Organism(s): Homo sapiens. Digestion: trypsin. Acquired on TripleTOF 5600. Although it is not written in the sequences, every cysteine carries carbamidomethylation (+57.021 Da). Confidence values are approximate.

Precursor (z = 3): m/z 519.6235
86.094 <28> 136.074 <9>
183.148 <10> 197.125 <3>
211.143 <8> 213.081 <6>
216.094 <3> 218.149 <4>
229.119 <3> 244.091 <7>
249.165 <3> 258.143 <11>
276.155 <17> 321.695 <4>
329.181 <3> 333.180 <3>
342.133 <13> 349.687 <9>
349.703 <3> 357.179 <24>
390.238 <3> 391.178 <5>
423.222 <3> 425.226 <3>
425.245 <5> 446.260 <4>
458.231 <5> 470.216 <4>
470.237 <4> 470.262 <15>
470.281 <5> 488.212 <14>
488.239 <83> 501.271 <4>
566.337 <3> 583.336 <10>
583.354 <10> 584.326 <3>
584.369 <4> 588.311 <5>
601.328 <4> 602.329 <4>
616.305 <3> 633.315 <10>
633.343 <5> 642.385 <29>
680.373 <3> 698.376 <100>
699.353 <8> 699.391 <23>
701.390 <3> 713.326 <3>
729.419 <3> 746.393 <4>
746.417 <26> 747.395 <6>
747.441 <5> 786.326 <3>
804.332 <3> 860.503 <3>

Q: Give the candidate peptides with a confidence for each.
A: LDQLIYIPLPDEK - confident

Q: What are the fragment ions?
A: imm. L/I (86.094); imm. Y (136.074); int. IP (211.143); b2 (229.119); y2-H2O (258.143); y2 (276.155); a3 (329.181); int. PDE (342.133); y6++ (349.687); b3 (357.179); int. LIY (390.238); y3 (391.178); y4-H2O (470.216); b4 (470.262); y4 (488.239); b5 (583.354); y5 (601.328); y6-H2O (680.373); y6 (698.376); b6 (746.417)

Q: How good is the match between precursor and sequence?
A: That is an error of -0.7 ppm, since the calculated m/z is 519.6239.